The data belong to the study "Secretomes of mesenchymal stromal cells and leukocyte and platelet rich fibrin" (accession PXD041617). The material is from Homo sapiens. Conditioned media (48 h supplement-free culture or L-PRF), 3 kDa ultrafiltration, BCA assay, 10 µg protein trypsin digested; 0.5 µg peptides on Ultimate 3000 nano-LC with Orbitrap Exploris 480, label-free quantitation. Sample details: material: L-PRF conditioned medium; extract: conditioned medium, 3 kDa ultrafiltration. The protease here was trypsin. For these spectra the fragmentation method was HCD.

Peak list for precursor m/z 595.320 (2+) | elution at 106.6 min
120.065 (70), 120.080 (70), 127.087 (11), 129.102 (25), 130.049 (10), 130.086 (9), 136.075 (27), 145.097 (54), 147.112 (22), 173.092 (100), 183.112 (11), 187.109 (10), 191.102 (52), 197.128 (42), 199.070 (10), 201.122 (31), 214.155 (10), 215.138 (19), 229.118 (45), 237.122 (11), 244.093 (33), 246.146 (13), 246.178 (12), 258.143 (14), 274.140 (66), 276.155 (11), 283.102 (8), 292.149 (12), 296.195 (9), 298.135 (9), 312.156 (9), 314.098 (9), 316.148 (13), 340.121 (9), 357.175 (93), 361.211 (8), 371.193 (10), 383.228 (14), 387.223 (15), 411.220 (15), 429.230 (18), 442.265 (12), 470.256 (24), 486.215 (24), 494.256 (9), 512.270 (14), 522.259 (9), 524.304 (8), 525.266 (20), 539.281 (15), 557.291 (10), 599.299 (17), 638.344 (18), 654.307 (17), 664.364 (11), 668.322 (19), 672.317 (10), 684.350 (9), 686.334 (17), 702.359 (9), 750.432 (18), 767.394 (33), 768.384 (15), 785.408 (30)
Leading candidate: LDQIESVITAT, confident
Elemental formula: C51H88N12O20 | Calculated mass: 1188.6238 Da | Bonds covered: 9 of 10 | Protein match: Inter-alpha-trypsin inhibitor heavy chain H2 (ITIH2, P19823) | Observed mass: 1188.625 Da | Cleavage: one end was not made by the enzyme
Assigned peaks: 120.065 -> y(1), 191.102 -> y(2), 292.149 -> y(3), 229.118 -> b(2), 357.175 -> b(3), 470.256 -> b(4), 599.299 -> b(5), 686.334 -> b(6), 785.408 -> b(7), 173.092 -> y(2)-H2O, 274.140 -> y(3)-H2O, 387.223 -> y(4)-H2O, 702.359 -> y(7)-H2O, 668.322 -> b(6)-H2O, 767.394 -> b(7)-H2O, 201.122 -> a(2), 442.265 -> a(4), 187.109 -> internal-SV, 197.128 -> internal-IT-H2O, 215.138 -> internal-IT, 244.093 -> internal-DQ, 316.148 -> internal-ESV, 371.193 -> internal-QIE, 429.230 -> internal-IESV, 486.215 -> internal-DQIE